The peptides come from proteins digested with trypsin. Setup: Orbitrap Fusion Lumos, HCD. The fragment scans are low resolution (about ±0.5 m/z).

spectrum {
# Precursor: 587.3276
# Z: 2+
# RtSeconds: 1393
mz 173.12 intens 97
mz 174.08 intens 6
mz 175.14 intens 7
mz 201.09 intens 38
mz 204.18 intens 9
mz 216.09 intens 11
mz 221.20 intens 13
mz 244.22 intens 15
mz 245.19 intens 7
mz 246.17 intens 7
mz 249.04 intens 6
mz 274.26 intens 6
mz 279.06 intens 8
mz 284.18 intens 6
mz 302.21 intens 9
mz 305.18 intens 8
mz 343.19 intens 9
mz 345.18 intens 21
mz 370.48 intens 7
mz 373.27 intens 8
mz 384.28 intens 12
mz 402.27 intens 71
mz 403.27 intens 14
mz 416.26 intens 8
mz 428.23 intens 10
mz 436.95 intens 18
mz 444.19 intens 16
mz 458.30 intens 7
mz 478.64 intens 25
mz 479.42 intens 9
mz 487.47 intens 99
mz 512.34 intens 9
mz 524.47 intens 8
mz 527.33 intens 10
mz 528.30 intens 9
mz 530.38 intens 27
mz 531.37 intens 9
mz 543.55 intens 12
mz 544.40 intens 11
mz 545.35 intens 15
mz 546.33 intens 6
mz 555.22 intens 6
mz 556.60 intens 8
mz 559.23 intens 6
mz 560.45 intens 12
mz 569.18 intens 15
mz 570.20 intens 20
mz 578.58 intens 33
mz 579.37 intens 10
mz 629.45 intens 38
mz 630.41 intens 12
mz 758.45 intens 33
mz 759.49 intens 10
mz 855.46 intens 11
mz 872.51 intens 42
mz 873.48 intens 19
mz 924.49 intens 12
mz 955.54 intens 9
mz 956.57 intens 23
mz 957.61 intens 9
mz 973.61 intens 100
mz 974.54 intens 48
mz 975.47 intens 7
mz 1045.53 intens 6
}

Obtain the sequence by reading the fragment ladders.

The precursor's neutral mass is 1172.641 Da, given m/z 587.3276 and charge 2+.

The y series goes from the C-terminus, and its starting value is water plus a proton (19.018):
y2 204.18: +185.16 = a gap consistent with A + N, or G + K/Q
y3 305.18: +101.00 = T
y4 402.27: +97.09 = P
y5 530.38: +128.11 = K/Q
y6 629.45: +99.07 = V
y7 758.45: +129.00 = E
y8 872.51: +114.06 = N
y9 973.61: +101.10 = T
Remaining mass between the last y ion and MH+: 200.04 = a gap consistent with A + E, or C + P, or L/I + S, or T + V

b-ion series, N-terminus onward, starting at 1.007 (a proton):
b2 201.09: +200.08 = a gap consistent with A + E, or C + P, or L/I + S, or T + V
b3 302.21: +101.12 = T
b4 416.26: +114.05 = N
b5 545.35: +129.09 = E

Together the steps give (200.08 Da)TNEV(K/Q)PT(185.16 Da), with each open stretch written as its mass.

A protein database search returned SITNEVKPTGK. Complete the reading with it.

The gap of 200.08 is SI, calculated 200.116.
The gap of 185.16 is GK, calculated 185.116.
The whole peptide comes to 1172.640 Da, against 1172.641 measured.

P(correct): 99%
Marked peaks: {"a2": 173.12, "b2": 201.09, "y2": 204.18, "a3": 274.26, "b3-H2O": 284.18, "b3": 302.21, "y3": 305.18, "y4-H2O": 384.28, "y4": 402.27, "y4 isotope": 403.27, "b4": 416.26, "y8++": 436.95, "y9++": 487.47, "y5-H2O": 512.34, "b5-H2O": 527.33, "y5": 530.38, "y5 isotope": 531.37, "b5": 545.35, "b5 isotope": 546.33, "precursor-H2O++": 578.58, "y6": 629.45, "y6 isotope": 630.41, "y7": 758.45, "y7 isotope": 759.49, "y8-NH3": 855.46, "y8": 872.51, "y8 isotope": 873.48, "y9-H2O": 955.54, "y9-NH3": 956.57, "y9-NH3 isotope": 957.61, "y9": 973.61, "y9 isotope": 974.54}